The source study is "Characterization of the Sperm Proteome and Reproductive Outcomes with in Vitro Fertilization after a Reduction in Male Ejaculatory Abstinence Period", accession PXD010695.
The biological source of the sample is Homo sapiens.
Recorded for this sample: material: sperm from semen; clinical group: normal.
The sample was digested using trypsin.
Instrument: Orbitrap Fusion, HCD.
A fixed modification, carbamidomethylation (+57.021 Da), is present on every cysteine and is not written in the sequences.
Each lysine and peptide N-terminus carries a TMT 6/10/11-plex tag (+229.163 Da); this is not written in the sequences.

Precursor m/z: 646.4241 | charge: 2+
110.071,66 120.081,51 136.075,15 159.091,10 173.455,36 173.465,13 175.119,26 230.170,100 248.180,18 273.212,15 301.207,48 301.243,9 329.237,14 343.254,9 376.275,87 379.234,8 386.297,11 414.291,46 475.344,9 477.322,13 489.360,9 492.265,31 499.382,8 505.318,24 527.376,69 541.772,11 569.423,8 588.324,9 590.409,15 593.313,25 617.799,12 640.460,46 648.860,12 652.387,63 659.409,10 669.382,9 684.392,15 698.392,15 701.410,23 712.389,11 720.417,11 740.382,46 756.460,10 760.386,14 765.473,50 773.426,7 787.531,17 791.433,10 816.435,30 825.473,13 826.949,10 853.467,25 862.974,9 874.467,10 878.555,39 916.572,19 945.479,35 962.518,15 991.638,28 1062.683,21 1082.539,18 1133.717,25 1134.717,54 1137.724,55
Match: ALLIFEK
P(correct): 99%
Mods: only the fixed ones
Elemental formula: C57[13C]8H108N10[15N]2O14
Calculated monoisotopic mass: 1290.8317 Da
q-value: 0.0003
Taxon: Homo sapiens
Stretches of unproven order: none
Peak identities:
imm(F)	120.081
whole tag	230.170
a1+	273.212
b1+	301.207
y1+	376.275
a2+	386.297
b2+	414.291
a3+	499.382
y2+	505.318
b3+	527.376
b4+	640.460
y3+	652.387
y4+	765.473
b5+	787.531
y5+	878.555
b6+	916.572
y6+	991.638